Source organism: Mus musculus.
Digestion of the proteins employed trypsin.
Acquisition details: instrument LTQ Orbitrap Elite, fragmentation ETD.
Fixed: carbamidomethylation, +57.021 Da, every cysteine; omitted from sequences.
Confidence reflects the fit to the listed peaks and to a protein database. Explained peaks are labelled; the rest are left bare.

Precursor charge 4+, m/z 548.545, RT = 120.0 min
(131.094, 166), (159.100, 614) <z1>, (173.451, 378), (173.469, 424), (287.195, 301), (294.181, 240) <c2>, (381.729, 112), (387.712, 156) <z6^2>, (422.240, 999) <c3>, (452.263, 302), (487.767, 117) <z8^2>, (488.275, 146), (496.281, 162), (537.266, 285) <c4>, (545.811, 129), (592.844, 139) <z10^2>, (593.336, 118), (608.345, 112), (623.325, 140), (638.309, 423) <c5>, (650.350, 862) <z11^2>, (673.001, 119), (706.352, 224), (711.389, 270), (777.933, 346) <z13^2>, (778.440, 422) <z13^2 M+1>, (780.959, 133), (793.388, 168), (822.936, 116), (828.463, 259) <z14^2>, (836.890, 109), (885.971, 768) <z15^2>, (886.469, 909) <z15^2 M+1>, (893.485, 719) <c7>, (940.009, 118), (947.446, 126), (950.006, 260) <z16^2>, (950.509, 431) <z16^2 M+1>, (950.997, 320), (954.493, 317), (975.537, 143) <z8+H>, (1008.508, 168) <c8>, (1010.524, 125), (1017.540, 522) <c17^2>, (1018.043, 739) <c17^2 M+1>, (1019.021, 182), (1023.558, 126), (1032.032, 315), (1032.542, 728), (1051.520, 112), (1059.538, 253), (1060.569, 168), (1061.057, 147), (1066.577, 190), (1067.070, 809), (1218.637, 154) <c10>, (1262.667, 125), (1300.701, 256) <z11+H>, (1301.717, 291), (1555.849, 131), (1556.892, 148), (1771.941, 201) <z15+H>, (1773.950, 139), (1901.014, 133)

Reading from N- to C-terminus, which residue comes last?
The residue is arginine (R).

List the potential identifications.
IYQDTRVDIPSLMQSIRR, probability 99%

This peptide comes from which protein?
Protein O-linked-mannose beta-1,4-N-acetylglucosaminyltransferase 2 (Pomgnt2, Q8BW41), residues 446 to 463.

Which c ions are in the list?
c2, c3, c4, c5, c7, c8, c10 and c17.

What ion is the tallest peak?
That's c3 at m/z 422.240, in other words the first 3 residues (IYQ), charge 1+.

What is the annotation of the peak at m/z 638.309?
m/z: 638.309 | Ion: c5 | Description: the first 5 residues (IYQDT), charge 1+